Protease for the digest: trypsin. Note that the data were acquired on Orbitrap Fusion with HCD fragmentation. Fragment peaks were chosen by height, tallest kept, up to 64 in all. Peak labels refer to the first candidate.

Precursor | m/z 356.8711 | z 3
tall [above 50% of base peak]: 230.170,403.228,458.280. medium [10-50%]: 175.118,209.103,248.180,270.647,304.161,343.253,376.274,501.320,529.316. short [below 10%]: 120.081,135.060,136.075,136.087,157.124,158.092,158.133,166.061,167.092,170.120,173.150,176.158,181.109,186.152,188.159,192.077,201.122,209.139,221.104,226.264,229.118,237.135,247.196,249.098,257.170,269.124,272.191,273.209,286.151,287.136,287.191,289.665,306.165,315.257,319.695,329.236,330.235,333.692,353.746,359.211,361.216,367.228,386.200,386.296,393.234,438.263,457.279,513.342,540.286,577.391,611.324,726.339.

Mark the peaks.
ion	m/z
y1-17	158.092
y1	175.118
internal-AH-28	181.109
internal-VE-28	201.122
internal-AH	209.103
internal-HV-28	209.139
internal-VE	229.118
intact tag	230.170
internal-HV	237.135
y4^2	270.647
y2-18	286.151
y2-17	287.136
y2	304.161
y5^2	306.165
a1	315.257
b4^2	333.692
b1	343.253
y3-17	386.200
y3	403.228
b2	458.280
a3	501.320
b3	529.316
y4	540.286
y5	611.324

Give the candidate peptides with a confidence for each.
- (tmt)-LDAHVER (near certain)

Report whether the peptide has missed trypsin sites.
Missed cleavages: none.

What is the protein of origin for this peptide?
Peroxisomal ATPase PEX1 (PEX1, O43933), residues 620 to 626.

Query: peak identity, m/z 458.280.
Identity of m/z 458.280: b2 - the first 2 residues (LD), charge 1+.